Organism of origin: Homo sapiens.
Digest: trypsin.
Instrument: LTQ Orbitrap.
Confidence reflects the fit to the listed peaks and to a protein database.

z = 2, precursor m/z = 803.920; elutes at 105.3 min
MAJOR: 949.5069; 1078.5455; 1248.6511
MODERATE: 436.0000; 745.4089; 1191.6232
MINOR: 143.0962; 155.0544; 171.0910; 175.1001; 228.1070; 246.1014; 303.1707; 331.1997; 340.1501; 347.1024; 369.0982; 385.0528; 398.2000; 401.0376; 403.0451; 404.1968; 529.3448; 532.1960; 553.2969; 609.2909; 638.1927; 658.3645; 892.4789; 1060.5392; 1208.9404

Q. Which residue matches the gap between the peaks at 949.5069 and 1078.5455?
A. The separation is 129.0386, consistent with glutamate (E) at residue mass 129.0426.

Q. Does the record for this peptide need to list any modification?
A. The answer is no.

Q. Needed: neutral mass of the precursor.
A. Neutral mass: 1605.825 Da; formula: (m/z − 1.00728) × 2.

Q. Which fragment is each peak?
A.
303.1707 y(2)
529.3448 y(4)
745.4089 y(6)
892.4789 y(7)
949.5069 y(8)
1078.5455 y(9)
1191.6232 y(10)
1248.6511 y(11)
1060.5392 y(9)-18
398.2000 b(5)-18

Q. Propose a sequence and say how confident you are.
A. {"STGIGIEGFSELIQR": "99%"}